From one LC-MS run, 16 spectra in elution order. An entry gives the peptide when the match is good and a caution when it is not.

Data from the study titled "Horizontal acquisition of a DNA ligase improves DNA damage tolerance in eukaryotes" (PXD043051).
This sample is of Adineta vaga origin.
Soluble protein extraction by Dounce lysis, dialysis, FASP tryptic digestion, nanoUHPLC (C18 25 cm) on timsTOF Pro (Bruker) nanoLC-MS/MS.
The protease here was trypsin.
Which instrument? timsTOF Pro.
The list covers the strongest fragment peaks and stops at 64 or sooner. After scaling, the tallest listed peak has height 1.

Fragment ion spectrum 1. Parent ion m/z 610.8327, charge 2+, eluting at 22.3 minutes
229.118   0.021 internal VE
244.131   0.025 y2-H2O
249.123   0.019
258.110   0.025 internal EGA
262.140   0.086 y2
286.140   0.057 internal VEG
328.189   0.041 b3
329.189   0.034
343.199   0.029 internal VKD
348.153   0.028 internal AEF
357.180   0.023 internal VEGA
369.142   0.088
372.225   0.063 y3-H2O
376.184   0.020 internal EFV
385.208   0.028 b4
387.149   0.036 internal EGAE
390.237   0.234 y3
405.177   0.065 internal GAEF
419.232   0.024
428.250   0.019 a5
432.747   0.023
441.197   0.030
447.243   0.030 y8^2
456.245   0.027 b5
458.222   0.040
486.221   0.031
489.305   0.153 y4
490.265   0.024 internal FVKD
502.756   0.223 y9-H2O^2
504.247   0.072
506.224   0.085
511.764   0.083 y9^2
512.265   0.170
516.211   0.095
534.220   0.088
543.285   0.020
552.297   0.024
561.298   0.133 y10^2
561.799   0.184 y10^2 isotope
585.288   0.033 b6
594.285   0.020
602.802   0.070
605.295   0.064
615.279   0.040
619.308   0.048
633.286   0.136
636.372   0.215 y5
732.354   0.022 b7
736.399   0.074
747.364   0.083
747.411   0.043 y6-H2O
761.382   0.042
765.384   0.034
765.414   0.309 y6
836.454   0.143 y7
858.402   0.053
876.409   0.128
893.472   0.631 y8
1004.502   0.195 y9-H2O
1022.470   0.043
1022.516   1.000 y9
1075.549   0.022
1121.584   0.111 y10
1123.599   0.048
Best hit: VVEGAEFVKDK 0.99
Molecular formula: C55H89N13O18
Error: +4.9 ppm
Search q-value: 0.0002

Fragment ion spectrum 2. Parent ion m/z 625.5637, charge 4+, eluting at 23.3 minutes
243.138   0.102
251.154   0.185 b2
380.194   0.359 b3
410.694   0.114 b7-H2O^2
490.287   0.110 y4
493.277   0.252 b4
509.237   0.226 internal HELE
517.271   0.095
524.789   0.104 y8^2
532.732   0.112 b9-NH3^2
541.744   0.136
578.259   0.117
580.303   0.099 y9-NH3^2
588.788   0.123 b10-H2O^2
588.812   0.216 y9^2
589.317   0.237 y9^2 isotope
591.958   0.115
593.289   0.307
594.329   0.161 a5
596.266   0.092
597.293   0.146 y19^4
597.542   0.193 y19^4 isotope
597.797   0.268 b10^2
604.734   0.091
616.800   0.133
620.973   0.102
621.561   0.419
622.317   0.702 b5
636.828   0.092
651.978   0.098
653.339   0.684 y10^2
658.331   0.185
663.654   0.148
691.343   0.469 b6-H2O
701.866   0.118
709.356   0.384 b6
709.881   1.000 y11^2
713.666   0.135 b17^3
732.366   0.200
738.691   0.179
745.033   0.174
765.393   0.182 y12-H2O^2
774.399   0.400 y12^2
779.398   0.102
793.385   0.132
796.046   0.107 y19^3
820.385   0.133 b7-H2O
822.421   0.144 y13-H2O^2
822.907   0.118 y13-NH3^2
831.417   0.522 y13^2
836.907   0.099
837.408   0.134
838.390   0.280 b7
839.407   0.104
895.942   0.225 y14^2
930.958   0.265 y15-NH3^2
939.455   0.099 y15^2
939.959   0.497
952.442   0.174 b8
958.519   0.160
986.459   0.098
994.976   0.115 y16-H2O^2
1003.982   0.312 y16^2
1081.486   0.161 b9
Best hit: IHELESENELEQHRHQETLK 0.99
Molecular formula: C105H167N33O38
Error: +4.3 ppm
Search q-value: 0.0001

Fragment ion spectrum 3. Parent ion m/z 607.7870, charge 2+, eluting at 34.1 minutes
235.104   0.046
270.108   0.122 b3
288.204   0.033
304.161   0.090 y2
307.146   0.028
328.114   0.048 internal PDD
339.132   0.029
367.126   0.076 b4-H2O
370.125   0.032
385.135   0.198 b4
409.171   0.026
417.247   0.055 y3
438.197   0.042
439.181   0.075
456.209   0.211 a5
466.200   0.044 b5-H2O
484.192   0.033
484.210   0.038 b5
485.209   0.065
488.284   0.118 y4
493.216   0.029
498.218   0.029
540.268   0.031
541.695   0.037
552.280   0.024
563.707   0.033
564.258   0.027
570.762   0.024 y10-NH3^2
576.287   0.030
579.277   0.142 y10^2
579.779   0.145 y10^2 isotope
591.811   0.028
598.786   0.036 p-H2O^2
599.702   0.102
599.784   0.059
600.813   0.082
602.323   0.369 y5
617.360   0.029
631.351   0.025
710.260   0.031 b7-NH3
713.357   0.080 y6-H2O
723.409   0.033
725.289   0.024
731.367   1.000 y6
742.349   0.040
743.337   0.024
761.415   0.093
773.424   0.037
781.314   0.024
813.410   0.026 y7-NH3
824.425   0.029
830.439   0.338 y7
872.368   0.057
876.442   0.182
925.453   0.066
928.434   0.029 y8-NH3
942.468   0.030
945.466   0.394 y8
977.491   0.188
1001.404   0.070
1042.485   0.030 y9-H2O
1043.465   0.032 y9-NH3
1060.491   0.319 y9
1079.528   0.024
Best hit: GPDDVENAIER 0.99
Molecular formula: C49H79N15O21
Error: +1.6 ppm
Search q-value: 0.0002

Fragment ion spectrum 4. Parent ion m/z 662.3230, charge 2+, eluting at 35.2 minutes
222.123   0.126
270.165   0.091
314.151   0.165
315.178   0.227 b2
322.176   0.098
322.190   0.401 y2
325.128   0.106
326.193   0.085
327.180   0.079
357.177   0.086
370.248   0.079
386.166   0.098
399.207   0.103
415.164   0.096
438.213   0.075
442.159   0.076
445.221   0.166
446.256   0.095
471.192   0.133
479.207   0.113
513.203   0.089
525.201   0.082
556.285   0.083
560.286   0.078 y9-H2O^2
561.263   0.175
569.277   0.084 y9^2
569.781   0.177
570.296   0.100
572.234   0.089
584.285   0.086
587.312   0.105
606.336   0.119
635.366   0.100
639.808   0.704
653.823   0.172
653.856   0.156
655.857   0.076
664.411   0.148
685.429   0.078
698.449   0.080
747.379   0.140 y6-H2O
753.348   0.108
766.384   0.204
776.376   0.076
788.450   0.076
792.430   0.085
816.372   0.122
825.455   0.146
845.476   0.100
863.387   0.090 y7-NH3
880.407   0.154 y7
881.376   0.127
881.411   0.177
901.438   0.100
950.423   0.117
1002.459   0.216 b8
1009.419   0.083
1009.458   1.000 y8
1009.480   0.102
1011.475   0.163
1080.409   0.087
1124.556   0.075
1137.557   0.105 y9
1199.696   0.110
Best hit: WKEDNTIDFR 0.90
Molecular formula: C59H86N16O19
Error: +4.5 ppm
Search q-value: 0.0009

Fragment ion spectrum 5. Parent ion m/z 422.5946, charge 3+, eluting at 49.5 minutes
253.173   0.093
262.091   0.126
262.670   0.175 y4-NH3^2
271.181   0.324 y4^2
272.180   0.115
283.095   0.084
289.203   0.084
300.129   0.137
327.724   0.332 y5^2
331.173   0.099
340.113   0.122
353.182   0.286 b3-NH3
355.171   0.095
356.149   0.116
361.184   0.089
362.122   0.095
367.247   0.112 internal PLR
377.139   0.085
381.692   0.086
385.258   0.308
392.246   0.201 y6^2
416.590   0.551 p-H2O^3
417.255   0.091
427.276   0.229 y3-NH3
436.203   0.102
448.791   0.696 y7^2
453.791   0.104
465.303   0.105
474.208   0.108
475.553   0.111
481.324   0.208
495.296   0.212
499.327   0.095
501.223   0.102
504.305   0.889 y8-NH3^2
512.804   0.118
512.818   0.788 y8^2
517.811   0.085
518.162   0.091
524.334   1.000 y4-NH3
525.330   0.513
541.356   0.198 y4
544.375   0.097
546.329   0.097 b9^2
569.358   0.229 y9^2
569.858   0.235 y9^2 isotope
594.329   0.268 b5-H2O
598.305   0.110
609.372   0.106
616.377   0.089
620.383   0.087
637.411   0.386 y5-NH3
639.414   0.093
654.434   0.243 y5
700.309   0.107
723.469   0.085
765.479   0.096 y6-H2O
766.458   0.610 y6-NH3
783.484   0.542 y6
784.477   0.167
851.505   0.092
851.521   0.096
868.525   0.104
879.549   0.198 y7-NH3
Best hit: QIQLEIPLRR 0.50; or QIQIELPLRR 0.50
Leucine and isoleucine cannot be told apart here.

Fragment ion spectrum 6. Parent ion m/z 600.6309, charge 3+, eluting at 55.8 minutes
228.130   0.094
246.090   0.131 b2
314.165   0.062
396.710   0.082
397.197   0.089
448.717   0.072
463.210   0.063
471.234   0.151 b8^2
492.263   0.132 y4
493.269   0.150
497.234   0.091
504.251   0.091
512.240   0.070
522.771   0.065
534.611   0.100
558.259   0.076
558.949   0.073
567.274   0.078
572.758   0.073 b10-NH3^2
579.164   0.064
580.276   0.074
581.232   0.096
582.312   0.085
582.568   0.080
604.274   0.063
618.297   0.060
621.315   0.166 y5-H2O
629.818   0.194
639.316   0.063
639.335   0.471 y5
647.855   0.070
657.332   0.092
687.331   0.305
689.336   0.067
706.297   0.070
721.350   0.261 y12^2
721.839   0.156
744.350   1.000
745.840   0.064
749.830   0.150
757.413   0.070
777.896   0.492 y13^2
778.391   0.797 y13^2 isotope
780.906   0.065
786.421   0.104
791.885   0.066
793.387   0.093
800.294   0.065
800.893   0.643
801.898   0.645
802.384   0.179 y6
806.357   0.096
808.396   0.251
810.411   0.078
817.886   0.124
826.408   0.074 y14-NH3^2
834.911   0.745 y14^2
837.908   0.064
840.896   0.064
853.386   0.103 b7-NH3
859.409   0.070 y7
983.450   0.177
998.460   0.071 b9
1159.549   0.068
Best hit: MNLERPEAGYFSMVR 0.90
Molecular formula: C78H122N22O23S2
Error: +11.9 ppm
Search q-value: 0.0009

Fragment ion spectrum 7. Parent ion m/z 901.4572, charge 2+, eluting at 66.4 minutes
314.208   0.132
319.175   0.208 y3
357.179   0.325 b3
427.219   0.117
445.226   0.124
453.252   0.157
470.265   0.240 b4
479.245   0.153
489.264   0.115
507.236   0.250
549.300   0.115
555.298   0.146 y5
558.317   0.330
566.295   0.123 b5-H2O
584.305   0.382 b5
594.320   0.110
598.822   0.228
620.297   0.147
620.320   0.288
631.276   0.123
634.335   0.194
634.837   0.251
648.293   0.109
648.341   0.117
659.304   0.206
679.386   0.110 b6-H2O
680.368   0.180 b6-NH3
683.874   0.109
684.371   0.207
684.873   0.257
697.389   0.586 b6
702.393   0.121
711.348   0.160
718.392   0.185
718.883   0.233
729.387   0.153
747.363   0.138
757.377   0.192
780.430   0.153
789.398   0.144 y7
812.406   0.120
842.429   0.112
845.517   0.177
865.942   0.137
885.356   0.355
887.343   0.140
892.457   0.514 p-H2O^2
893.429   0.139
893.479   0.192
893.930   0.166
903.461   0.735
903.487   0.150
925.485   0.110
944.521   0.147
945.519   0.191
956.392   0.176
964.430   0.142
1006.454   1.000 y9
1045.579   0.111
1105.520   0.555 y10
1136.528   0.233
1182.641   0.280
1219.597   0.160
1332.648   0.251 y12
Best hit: ELNINLVGC[Carbamidomethyl]SFHVGSR 0.99
Molecular formula: C77H124N24O24S
Error: +3.2 ppm
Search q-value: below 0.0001

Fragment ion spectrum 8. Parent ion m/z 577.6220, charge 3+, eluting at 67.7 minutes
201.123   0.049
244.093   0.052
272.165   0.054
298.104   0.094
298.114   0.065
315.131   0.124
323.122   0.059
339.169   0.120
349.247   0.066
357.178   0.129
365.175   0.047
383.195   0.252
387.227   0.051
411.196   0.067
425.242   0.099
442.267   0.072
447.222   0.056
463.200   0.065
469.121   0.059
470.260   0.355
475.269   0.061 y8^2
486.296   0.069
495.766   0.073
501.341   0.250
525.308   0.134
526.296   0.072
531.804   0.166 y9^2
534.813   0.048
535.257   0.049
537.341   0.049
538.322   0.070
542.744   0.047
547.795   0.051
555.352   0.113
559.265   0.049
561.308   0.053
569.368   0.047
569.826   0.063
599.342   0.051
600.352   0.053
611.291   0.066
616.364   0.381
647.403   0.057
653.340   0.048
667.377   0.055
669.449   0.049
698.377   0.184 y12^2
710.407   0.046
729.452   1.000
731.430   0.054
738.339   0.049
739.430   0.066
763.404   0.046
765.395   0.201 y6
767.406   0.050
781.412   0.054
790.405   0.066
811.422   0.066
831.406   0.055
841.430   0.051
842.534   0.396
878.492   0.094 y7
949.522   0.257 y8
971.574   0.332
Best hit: GDYFGELALLNHEPR 0.90
Molecular formula: C78H115N21O24
Error: +1.0 ppm
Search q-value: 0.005

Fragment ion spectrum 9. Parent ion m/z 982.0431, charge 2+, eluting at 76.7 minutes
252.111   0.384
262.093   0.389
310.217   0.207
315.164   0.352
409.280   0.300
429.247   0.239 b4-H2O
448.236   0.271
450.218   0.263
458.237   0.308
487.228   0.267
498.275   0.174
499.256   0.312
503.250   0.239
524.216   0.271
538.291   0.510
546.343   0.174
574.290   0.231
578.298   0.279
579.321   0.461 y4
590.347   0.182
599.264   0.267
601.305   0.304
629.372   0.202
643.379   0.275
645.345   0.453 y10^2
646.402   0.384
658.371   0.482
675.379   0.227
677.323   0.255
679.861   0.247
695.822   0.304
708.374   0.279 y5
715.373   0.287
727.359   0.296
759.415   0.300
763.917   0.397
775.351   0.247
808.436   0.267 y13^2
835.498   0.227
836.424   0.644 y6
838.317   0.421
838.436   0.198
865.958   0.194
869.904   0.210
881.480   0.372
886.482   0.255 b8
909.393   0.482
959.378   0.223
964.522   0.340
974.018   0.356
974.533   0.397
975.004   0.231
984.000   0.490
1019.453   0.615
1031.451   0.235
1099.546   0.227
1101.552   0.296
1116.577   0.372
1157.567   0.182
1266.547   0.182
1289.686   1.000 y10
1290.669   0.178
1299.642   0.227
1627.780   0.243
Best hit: SLFVNLPDKLQEIYQR 0.90
Molecular formula: C90H143N23O26
Error: +7.2 ppm
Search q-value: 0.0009

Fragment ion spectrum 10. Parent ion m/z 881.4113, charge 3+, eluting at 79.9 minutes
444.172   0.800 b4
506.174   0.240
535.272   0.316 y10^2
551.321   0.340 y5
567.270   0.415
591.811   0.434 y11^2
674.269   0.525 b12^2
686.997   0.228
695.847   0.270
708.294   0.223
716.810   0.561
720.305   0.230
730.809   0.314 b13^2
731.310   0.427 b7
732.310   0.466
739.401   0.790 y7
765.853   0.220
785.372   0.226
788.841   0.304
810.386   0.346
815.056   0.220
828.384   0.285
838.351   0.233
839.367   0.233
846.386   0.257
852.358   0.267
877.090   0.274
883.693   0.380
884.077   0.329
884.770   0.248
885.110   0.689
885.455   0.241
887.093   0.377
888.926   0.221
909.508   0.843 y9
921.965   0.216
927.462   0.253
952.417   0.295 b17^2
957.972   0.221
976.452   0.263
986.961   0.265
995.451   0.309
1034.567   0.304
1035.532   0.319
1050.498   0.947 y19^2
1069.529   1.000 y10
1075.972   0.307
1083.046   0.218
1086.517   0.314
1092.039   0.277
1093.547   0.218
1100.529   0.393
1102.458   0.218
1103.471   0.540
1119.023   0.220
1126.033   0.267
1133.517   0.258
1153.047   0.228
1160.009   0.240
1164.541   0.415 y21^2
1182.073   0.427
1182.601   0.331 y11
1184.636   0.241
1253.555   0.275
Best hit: ADQEVGMYSHDNIIC[Carbamidomethyl]GITSVAFSK 0.90
Molecular formula: C113H176N30O39S2
Error: -1.2 ppm
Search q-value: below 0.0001

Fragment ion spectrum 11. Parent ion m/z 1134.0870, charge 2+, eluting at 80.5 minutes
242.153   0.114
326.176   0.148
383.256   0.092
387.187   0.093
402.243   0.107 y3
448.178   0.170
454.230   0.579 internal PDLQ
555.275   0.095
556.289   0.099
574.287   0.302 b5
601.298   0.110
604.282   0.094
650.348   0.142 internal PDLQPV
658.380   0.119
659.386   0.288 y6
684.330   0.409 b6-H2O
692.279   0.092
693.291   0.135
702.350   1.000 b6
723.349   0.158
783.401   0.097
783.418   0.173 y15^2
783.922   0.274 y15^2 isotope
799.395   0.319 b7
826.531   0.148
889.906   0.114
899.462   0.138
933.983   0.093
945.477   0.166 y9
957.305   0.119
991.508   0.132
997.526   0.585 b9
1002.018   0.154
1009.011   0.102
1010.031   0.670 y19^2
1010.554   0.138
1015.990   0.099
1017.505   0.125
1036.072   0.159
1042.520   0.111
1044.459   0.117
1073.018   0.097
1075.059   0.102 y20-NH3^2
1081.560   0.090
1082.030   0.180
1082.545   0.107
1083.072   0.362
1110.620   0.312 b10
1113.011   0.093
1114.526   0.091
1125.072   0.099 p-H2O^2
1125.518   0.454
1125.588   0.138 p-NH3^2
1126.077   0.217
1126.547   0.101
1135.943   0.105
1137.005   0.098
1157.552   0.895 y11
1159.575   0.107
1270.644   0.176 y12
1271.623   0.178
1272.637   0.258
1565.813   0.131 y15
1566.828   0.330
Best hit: TFPDLQPVVLPDNGDGTVNIR 0.90
Molecular formula: C100H159N27O33
Error: +0.0 ppm
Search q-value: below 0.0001

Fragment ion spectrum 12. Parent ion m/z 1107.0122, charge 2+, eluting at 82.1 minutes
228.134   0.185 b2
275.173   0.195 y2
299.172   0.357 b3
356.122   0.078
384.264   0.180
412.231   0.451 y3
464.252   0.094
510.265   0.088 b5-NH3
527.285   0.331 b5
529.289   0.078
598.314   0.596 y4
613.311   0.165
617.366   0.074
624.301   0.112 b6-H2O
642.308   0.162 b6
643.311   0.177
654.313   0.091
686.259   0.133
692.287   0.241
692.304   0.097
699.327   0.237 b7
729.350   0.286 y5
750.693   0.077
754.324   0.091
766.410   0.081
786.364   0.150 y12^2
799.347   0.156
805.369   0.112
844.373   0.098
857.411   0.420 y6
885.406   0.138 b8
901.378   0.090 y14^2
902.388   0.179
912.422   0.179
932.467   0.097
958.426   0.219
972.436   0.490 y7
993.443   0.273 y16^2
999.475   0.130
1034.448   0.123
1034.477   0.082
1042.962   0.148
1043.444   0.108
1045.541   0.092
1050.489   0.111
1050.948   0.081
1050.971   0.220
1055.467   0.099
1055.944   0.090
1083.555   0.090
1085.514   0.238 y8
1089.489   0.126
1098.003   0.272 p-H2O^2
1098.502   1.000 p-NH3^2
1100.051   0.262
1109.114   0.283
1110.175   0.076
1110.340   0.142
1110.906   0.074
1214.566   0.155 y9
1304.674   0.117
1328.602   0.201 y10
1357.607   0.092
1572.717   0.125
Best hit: LNALDDGWNELDQMWHQK 0.99
Molecular formula: C97H141N27O31S
Error: +4.1 ppm
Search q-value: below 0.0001

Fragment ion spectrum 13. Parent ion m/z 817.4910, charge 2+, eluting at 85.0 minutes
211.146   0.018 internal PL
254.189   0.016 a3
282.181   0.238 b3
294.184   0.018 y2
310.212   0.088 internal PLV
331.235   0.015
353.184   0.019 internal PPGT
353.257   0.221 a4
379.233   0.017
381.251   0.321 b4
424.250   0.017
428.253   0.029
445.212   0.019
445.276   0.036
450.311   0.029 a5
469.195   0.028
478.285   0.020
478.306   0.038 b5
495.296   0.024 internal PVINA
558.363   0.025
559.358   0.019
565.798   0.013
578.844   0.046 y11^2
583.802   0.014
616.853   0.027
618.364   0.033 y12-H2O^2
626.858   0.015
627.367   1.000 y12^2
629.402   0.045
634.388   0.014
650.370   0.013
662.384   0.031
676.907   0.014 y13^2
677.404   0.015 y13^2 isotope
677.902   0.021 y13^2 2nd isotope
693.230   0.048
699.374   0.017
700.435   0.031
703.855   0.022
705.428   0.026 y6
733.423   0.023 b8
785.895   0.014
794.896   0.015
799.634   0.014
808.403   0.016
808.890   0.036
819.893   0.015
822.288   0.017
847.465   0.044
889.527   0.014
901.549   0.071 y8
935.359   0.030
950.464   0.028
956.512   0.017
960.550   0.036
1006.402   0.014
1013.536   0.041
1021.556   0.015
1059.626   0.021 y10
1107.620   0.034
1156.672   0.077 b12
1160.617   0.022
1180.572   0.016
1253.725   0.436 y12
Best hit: APLVPPGTPVINALFK 0.99
Molecular formula: C79H128N18O19
Error: +4.4 ppm
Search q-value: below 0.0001

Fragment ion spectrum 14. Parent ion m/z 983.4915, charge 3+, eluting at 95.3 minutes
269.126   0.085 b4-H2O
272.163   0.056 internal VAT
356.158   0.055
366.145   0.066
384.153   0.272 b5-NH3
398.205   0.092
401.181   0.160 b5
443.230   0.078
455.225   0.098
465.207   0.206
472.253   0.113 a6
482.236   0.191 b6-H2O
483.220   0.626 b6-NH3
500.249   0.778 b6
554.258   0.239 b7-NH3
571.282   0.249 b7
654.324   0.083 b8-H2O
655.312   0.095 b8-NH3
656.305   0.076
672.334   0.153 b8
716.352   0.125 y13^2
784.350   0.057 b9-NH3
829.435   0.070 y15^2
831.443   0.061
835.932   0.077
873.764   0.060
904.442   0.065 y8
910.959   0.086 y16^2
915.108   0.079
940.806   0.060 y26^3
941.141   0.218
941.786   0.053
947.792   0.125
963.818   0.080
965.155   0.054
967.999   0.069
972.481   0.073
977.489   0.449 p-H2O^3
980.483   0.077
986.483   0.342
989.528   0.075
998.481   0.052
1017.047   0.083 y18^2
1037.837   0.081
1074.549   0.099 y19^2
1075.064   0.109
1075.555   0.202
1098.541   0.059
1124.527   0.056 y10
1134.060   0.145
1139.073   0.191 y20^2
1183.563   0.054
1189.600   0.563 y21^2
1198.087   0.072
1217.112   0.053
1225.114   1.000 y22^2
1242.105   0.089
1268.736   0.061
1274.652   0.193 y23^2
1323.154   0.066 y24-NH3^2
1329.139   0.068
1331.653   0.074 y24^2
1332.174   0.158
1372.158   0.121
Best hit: GATGNVATEDVIYLLHGLGYETGVDLDR 0.90
Molecular formula: C129H202N34O45
Error: -1.2 ppm
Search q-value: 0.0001

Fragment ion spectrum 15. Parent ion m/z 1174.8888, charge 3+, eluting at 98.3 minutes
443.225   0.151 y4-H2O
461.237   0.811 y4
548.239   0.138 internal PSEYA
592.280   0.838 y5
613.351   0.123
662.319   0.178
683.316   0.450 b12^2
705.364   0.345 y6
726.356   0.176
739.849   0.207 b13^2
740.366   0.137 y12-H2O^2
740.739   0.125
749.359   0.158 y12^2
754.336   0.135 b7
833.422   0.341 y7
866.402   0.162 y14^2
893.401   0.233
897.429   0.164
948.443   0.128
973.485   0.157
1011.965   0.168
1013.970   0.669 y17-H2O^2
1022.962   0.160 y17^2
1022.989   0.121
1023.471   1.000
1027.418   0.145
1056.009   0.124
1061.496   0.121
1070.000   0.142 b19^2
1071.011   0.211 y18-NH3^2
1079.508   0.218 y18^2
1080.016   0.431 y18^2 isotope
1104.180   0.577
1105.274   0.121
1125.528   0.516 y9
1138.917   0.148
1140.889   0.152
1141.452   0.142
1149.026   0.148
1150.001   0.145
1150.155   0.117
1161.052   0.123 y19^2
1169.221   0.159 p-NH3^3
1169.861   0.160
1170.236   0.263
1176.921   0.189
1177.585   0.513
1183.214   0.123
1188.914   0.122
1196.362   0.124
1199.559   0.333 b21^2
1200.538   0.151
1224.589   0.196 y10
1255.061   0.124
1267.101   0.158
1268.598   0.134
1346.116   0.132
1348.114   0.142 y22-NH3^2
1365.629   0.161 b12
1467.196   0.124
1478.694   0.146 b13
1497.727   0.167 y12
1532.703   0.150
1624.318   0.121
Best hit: LTHTGEDGFMLYIPSEYALC[Carbamidomethyl]VYEQLMEQGK 0.90
Molecular formula: C157H236N36O50S3
Error: +7.2 ppm
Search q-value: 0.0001

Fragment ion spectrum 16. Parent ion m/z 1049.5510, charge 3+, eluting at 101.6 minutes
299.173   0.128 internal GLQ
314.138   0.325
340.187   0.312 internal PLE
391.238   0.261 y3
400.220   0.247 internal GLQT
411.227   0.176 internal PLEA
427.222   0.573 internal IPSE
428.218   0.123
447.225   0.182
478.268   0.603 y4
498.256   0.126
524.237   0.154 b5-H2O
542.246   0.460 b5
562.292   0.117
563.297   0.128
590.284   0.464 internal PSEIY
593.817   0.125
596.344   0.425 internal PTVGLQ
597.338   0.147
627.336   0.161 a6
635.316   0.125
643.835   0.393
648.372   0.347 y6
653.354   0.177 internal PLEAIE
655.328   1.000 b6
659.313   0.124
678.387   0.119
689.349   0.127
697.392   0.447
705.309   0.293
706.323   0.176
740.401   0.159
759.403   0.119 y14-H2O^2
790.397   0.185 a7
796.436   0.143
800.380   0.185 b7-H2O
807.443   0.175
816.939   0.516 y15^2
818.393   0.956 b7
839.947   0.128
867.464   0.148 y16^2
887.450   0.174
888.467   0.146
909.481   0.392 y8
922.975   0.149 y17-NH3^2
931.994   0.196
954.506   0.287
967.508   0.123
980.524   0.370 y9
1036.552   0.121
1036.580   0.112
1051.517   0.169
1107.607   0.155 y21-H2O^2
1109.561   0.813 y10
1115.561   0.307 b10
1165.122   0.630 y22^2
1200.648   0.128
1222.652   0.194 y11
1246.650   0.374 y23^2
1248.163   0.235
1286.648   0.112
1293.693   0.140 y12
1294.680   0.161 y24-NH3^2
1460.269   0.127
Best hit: DIPSEIYPTVGLQTPLEAIEANFGLSPFK 0.99
Molecular formula: C146H224N32O45
Error: +2.8 ppm
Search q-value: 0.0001